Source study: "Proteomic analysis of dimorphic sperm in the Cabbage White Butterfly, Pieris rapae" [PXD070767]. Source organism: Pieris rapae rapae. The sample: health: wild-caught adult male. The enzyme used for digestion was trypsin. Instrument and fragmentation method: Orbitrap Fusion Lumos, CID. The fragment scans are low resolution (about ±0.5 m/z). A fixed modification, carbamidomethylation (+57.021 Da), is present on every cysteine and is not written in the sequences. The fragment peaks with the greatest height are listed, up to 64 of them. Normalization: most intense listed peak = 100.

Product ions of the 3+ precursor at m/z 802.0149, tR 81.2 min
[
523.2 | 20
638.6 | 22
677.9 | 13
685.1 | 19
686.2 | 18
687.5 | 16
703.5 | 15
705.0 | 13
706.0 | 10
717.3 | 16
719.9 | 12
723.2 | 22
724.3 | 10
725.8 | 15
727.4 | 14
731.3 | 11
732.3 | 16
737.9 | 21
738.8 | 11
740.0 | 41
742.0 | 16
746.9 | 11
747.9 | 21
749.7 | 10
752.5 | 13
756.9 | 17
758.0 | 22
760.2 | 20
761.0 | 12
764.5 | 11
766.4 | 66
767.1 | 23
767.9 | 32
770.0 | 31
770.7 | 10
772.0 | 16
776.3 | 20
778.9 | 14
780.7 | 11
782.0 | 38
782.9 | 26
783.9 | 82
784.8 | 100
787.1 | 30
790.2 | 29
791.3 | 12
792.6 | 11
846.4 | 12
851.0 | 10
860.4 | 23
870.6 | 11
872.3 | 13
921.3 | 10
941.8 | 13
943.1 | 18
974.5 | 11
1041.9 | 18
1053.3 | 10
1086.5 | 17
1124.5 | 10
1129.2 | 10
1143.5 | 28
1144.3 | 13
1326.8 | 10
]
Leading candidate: TMEKHEVYQEWADAYSCTR 0.90
Elemental formula: C103H150N28O35S2
Calculated monoisotopic mass: 2403.0260 Da
Share of listed intensity explained: 12%
Residues whose order the peaks leave open: T1-M2, E3-E10, D13-Y15, S16-R19
Fragment annotation: 523.2 (y4), 638.6 (b10^2+), 731.3 (b11^2+), 766.4 (y12-H2O^2+ or b12^2+), 872.3 (y7), 1086.5 (y17^2+)